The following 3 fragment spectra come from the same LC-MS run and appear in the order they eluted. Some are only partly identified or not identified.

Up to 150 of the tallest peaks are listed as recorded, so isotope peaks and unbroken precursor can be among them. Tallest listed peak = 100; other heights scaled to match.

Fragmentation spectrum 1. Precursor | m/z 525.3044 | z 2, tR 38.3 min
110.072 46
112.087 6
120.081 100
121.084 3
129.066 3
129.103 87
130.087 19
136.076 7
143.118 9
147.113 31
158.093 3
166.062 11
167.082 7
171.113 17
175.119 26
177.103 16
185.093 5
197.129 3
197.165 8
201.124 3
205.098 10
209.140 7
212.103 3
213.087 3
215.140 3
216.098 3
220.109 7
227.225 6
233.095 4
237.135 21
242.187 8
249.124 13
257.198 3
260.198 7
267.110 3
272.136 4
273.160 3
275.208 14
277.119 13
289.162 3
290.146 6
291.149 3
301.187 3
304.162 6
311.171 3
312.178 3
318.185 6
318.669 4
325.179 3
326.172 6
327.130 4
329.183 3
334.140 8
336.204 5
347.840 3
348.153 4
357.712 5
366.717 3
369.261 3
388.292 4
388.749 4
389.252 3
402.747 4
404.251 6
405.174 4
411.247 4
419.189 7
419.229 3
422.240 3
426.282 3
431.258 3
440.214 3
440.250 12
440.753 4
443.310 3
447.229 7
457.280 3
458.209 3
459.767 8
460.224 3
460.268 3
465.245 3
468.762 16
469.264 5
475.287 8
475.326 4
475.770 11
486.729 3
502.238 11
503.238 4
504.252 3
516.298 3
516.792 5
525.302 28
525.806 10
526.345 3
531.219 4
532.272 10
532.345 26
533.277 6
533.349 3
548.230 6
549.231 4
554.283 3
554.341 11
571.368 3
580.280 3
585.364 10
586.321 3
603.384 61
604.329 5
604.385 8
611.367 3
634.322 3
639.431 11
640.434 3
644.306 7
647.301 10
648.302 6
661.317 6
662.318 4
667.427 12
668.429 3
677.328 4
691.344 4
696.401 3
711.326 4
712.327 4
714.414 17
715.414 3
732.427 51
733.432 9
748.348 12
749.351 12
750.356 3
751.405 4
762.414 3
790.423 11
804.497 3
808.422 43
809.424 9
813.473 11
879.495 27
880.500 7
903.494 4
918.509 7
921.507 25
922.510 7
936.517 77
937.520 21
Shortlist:
1. VHVEPDIIK | high
Mods: none
Cleavages seen: 7 of 8
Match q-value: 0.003
Precursor neutral mass: 1048.594 Da
What each peak is: imm(H) 110.072, y1-18 129.103, y1-17 130.087, y1 147.113, a2 209.140, b2 237.135, y2-18 242.187, y2 260.198, b3 336.204, b4 465.245, y8(2+) 475.770, precursor-18(2+) 516.298, precursor-17(2+) 516.792, precursor(2+) 525.302, precursor(2+) M+1 525.806, y5 585.364, b6 677.328, y6-18 696.401, y7 813.473, b8 903.494
Probably co-isolated: NKHEAMITDLEDR, 3+, precursor 524.59. Ions: y1 175.119, y2 290.146, y3 419.189, y4 532.272, y5 647.301, b6 711.326, y6 748.348

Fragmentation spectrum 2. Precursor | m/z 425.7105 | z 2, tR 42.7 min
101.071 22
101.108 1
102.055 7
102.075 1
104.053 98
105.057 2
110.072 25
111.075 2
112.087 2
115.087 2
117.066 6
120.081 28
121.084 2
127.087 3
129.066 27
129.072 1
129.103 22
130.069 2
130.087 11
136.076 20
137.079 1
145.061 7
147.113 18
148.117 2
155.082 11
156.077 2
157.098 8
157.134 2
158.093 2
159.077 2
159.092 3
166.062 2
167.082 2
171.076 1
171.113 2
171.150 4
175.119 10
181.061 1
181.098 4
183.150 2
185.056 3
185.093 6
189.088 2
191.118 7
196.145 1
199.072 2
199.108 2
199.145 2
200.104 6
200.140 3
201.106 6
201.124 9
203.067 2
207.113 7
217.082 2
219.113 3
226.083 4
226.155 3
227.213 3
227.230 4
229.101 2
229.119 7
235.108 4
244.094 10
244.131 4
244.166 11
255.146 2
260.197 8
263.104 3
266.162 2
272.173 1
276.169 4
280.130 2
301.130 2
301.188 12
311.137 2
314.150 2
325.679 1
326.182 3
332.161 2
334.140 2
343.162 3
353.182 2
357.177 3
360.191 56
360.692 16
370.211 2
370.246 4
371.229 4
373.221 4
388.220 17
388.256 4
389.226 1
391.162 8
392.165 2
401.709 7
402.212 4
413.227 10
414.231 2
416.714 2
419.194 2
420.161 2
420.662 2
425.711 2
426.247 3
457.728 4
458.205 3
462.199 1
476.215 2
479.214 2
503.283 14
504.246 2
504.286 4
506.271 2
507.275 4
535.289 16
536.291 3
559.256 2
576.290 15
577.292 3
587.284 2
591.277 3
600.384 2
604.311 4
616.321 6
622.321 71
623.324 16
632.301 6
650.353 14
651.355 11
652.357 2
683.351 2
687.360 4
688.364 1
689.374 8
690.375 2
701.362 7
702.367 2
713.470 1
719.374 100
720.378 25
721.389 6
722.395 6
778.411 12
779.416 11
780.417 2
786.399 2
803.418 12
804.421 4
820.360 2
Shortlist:
1. MPSFSGPK | very high
Mods: none
Cleavages seen: 7 of 7
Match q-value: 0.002
Precursor neutral mass: 849.406 Da
What each peak is: imm(K) 101.108, imm(M) 104.053, imm(M) M+1 105.057, imm(F) 120.081, imm(F) M+1 121.084, int GP-28 127.087, y1-18 129.103, y1-17 130.087, y1 147.113, y1 M+1 148.117, int GP 155.082, int PS-28 157.098, int PS-18 167.082, int PS 185.093, int SF-28 207.113, y2-18 226.155, b2 229.101, int SF 235.108, y2 244.166, y3 301.188, int PSF-18 314.150, int PSF 332.161, y7(2+) 360.191, y7(2+) M+1 360.692, y4-18 370.211, y4 388.220, y4 M+1 389.226, int PSFS 419.194, precursor(2+) 425.711, int PSFSG 476.215, y5 535.289, y5 M+1 536.291, y6-18 604.311, y6 622.321, y6 M+1 623.324, y7-18 701.362, y7-18 M+1 702.367, y7 719.374, y7 M+1 720.378
Probably co-isolated: SGVVENLYHTR, 3+, precursor 425.56. Ions: b2 145.061, y1 175.119, b3 244.131, y2 276.169, y3 413.227, y4 576.290, y5 689.374, y6 803.418

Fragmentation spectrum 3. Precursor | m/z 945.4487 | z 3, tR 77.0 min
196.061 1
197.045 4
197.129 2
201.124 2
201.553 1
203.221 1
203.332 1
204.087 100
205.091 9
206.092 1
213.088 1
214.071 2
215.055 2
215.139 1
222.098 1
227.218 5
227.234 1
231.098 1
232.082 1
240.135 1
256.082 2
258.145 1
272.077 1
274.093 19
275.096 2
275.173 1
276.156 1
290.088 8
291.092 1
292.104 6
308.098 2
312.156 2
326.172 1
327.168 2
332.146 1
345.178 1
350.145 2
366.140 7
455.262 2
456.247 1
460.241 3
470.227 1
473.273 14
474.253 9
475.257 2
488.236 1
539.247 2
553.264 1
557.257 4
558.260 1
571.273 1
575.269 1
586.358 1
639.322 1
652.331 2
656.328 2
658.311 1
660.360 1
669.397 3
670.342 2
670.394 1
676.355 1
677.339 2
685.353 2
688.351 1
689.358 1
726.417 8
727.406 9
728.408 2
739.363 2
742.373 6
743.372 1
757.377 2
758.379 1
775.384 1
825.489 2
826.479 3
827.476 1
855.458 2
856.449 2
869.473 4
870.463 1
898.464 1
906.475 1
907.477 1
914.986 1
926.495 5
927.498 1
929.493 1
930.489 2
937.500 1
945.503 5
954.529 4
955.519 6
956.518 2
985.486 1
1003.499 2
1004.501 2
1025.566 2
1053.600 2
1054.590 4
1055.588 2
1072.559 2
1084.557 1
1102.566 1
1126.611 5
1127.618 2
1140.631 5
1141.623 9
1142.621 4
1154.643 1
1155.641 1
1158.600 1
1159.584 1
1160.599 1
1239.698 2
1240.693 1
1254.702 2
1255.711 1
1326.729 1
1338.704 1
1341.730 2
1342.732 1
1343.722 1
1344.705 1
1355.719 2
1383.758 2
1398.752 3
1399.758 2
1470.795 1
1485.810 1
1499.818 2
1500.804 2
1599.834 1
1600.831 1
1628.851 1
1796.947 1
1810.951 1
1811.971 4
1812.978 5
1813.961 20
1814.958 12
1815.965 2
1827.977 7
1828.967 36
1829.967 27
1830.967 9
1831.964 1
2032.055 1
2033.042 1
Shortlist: unidentified
Precursor neutral mass: 2833.324 Da

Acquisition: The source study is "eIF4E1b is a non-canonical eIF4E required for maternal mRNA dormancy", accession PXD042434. The sample was obtained from Danio rerio. The protein sample was treated with trypsin for digestion. For these spectra the fragmentation method was HCD.